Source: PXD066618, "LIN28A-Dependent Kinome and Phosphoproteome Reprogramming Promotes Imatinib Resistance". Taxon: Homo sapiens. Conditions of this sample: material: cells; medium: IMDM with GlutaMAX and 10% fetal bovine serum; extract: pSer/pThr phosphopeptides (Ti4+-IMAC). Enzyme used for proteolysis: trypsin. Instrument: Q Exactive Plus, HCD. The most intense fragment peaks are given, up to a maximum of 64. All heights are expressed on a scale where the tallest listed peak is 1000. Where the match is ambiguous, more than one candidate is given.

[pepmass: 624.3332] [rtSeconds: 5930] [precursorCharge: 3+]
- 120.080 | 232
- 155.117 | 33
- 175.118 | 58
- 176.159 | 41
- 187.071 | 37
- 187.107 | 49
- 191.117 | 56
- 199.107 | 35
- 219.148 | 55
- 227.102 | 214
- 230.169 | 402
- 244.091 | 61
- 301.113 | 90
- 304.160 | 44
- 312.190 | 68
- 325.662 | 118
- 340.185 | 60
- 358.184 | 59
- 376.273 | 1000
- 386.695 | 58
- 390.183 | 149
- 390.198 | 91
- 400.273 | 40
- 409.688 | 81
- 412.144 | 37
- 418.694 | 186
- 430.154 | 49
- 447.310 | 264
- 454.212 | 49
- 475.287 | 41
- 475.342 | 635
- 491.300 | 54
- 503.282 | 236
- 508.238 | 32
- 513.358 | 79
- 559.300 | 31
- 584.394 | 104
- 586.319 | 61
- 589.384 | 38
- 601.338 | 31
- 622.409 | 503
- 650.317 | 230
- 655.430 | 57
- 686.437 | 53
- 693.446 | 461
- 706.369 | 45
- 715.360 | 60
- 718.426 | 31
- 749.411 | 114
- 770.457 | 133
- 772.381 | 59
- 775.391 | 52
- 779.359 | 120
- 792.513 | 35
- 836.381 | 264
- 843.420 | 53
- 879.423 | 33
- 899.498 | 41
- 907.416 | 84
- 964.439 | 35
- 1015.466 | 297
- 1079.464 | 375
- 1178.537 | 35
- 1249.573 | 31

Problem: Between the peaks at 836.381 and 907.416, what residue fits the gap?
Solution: The residue matching the gap of 71.035 is alanine (A), residue mass 71.037.

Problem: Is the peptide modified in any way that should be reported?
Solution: The answer is yes: a TMT 6/10/11-plex tag on the N-terminus, carbamidomethylation on C1, oxidation on M3 and a TMT 6/10/11-plex tag on K13.

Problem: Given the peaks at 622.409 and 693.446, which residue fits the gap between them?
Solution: It works out to 71.037, which fits alanine (A) (residue mass 71.037).

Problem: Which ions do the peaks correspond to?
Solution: 376.27: y1 +K[TMT6plex]; 475.34: y2 +V; 622.41: y3 +F; 693.45: y4 +A; 792.51: y5 +V; 390.20: b1 +[TMT6plex]-C[Carbamidomethyl]; 503.28: b2 +L; 650.32: b3 +M[Oxidation]; 779.36: b4 +E; 836.38: b5 +G; 907.42: b6 +A; 964.44: b7 +G; 1079.46: b8 +D; 1178.54: b9 +V; 1249.57: b10 +A; 586.32: b3-CH4SO; 715.36: b4-CH4SO; 772.38: b5-CH4SO; 843.42: b6-CH4SO; 1015.47: b8-CH4SO; 475.29: a2; 879.42: a6; 187.07: internal-EG; 244.09: internal-AGD; 301.11: internal-GAGD; 120.08: F immonium; 230.17: cleaved tag

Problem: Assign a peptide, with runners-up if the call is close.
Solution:
1. [TMT6plex]-C[Carbamidomethyl]LM[Oxidation]EGAGDVAFVK[TMT6plex] (99%)

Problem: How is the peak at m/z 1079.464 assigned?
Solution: That peak, m/z 1079.464, is b8: the first 8 residues (CLMEGAGD), charge 1+.

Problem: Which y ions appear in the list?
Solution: y1, y2, y3, y4 and y5.